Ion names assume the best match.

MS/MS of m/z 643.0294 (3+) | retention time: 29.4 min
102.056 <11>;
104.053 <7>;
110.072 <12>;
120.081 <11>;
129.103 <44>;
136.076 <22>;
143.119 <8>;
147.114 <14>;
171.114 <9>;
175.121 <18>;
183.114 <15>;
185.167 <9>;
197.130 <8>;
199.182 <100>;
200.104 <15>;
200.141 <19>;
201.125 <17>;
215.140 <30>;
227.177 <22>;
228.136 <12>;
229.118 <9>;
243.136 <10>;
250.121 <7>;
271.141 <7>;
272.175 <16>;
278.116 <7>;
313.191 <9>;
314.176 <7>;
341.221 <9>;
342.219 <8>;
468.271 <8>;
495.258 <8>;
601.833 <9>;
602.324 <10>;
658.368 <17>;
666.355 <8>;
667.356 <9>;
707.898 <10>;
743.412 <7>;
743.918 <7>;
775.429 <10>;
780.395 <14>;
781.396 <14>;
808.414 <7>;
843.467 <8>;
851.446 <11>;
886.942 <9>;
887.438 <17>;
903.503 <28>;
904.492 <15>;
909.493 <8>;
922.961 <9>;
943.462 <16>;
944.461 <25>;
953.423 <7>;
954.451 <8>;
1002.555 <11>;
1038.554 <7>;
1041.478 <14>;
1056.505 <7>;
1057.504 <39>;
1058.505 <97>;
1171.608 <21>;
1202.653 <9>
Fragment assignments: 147.114 [y1], 775.429 [y8], 903.503 [y10], 1002.555 [y11], 1202.653 [y13], 601.833 [y13^2+], 658.368 [y14^2+], 707.898 [y15^2+], 743.412 [y16^2+], 243.136 [b2], 314.176 [b3], 129.103 [y1-H2O], 495.258 [b5-H2O], 102.056 [a1], 215.140 [a2], 743.918 [y16^2+ M+1]
Proposed peptides:
* ELAQAVIAEVGAGSAKDLGK	0.99
Molecular formula: C83H143N23O29
Monoisotopic mass: 1926.0422 Da
Precursor error: +12.5 ppm
Explained intensity: 23%
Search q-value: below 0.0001
From protein: Aspartyl/glutamyl-tRNA amidotransferase subunit B-related protein (DEACI_1271, A0A8S0Y0U8)
Organism: Acididesulfobacillus acetoxydans
Neutral mass: 1926.066 Da
Order not shown by the fragments: E1-L2, A8-E9, G11-A12, G13-G19

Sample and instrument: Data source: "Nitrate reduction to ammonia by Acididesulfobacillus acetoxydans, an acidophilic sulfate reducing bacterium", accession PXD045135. The sample derives from Acididesulfobacillus acetoxydans. The sample: strain: DSM 29876; material: cells; medium: anoxic basal medium with glycerol and yeast extract; time: mid-exponential phase; treatment: nitrate as electron acceptor (20 mM nitrate). Digestion protease: trypsin. Instrument used: Orbitrap Exploris 480. Fragmentation used: HCD.